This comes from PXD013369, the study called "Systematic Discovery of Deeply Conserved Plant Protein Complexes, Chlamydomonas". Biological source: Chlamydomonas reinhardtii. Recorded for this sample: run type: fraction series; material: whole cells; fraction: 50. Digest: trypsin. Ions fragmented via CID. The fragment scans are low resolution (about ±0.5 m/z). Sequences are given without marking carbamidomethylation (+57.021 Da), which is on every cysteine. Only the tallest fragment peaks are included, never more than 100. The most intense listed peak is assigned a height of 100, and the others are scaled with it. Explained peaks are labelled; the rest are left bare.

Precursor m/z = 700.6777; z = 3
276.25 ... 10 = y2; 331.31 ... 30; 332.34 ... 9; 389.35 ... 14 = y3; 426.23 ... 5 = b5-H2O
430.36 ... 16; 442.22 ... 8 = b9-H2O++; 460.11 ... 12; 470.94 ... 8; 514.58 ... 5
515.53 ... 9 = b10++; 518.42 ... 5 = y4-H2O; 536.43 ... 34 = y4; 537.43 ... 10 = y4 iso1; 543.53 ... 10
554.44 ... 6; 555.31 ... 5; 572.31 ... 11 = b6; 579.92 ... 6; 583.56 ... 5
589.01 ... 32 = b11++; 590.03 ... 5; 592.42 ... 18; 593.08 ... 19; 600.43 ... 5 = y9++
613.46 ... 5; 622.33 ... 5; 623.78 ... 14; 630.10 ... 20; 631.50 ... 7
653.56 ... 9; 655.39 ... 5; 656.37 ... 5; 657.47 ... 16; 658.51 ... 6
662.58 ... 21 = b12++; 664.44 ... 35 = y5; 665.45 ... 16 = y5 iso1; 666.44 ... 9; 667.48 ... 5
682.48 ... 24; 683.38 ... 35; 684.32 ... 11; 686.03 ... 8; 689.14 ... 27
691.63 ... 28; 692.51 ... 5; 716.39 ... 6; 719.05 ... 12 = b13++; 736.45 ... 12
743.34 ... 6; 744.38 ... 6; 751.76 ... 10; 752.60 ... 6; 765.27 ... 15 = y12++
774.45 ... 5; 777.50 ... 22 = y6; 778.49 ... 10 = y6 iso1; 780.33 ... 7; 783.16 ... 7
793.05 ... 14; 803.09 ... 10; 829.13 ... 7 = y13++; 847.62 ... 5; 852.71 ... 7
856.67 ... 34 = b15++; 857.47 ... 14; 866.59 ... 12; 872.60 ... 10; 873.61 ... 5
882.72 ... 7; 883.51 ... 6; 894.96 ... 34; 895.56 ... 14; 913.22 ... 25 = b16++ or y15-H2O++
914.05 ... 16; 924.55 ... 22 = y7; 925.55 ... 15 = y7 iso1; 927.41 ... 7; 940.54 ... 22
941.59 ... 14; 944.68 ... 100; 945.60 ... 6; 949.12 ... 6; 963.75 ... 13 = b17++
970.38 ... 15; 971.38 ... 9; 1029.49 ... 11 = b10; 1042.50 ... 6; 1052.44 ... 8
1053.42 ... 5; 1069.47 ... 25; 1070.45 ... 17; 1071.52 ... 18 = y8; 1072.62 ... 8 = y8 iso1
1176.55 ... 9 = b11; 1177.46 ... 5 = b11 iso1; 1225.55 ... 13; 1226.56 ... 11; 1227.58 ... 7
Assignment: EAGDAQSNQQFFLQFITR
Certainty: 99%
Explained intensity: 33%
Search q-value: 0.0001
Taxon: Chlamydomonas reinhardtii